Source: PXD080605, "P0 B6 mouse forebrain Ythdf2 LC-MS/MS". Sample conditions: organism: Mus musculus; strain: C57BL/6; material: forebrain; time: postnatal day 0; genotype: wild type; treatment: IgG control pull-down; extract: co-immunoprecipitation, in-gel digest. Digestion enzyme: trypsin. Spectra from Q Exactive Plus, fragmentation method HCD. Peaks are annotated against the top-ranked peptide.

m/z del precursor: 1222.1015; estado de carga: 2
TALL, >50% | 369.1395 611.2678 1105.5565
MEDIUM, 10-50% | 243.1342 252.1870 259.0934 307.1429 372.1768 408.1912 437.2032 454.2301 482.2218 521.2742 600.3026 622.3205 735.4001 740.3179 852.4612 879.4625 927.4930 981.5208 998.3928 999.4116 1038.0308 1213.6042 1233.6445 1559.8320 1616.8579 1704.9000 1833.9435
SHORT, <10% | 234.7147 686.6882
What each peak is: 307.1429 is y2 +C[+57.0215]K | 408.1912 is y3 +T | 521.2742 is y4 +L | 622.3205 is y5 +T | 735.4001 is y6 +L | 1105.5565 is y10 | 1233.6445 is y11 +K | 1559.8320 is y15 | 1616.8579 is y16 +G | 852.4612 is y17^2 +S | 1038.0308 is y20^2 +LEE | 369.1395 is b3 +[-17.0265]-QEQ | 482.2218 is b4 +L | 611.2678 is b5 +E | 740.3179 is b6 +E | 998.3928 is b10 | 454.2301 is a4 | 1213.6042 is parent-NH3^2 | 243.1342 is internal-LE | 259.0934 is internal-EE | 372.1768 is internal-LEE
Peptide matches:
  [-17.0265]-QEQLEESGGGLVKPGDTLTLTC[+57.0215]K, 0.99
Calculated monoisotopic mass: 2442.1948 Da; Precursor error: -2.6 ppm; Intensity explained: 82%; Bond coverage: 14 of 22; Measured neutral mass: 2442.188 Da; Stretches of unproven order: Q1-Q3, L11-V12, P14-T17, C22-K23